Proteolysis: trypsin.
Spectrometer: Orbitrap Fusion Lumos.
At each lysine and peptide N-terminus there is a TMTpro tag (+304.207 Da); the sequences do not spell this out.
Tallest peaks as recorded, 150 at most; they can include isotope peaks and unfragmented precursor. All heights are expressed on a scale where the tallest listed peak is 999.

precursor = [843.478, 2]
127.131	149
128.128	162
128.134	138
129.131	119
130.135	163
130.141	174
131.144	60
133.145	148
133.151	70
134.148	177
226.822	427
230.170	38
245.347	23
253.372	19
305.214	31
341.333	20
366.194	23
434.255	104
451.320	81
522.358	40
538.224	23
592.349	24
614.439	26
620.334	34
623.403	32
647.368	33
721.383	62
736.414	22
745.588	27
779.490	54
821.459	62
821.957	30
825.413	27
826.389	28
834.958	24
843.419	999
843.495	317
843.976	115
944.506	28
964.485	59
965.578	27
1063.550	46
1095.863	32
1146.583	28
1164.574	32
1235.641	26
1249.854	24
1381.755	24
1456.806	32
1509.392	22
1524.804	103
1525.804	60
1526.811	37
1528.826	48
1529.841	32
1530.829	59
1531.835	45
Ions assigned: 451.320 y1; 522.358 y2; 623.403 y3; 779.490 y5; 965.578 y6; 434.255 b1; 620.334 b2; 721.383 b3; 964.485 b5; 1063.550 b6; 1235.641 b8; 1146.583 b7-H2O; 592.349 a2; 834.958 precursor-NH3++; 305.214 intact tag; 127.131 reporter; 128.128 reporter; 128.134 reporter; 129.131 reporter; 130.135 reporter; 130.141 reporter; 131.144 reporter; 133.145 reporter; 133.151 reporter; 134.148 reporter
Best match: EWTWGVTAK, probability 99%
PTMs: only the fixed ones
Chemical formula: C67[13C]14H122N14[15N]4O20
Theoretical neutral mass: 1684.9434 Da
Explained intensity: 42%
Protein: Major outer membrane protein (Bd0427, Q6MQN4)
Protein positions: 127-135
Species: Bdellovibrio bacteriovorus
Measured neutral mass: 1684.941 Da
Peptide ends: one end was not made by the enzyme
Order not shown by the fragments: none